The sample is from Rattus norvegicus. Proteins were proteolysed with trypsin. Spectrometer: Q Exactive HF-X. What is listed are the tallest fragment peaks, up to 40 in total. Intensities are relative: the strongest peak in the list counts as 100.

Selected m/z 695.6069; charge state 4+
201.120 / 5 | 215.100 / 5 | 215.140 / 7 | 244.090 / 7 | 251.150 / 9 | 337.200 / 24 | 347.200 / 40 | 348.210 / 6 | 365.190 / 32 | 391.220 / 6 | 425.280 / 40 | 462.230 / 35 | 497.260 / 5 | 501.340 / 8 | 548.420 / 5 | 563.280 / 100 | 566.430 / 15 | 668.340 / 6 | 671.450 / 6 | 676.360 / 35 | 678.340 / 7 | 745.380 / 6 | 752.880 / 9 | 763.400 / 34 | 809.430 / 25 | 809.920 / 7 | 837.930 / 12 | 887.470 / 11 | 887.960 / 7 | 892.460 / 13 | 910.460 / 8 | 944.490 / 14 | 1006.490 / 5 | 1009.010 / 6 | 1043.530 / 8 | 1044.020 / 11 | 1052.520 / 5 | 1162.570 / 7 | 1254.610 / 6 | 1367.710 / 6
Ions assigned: y3 (347.200), y4 (462.230), y5 (563.280), y6 (676.360), y7 (763.400), y9 (1006.490), y11 (1162.570), b4 (365.190), b8 (809.430), b9 (910.460), b12 (1254.610), b13 (1367.710), b14++ (752.880), b16++ (837.930), b17++ (887.470), b18++ (944.490), b19++ (1009.010), b20++ (1052.520), y7-H2O (745.380), b7-H2O (678.340), b9-H2O (892.460), b10-H2O++ (497.260), b20-H2O++ (1043.530), b20-NH3++ (1044.020), a4 (337.200), internal LT (215.140), internal IH (251.150)
Putative IDs:
* LGGHPSFLTTQDIHLGVNESLTDTAR - 0.99
Modifications: none
Source protein: Ornithine transcarbamylase, mitochondrial (Otc, P00481)
Protein positions: 104-129
Measured neutral mass: 2778.398 Da
Order taken from the database: L1-H4, P5-L8, T10-D12, T24-R26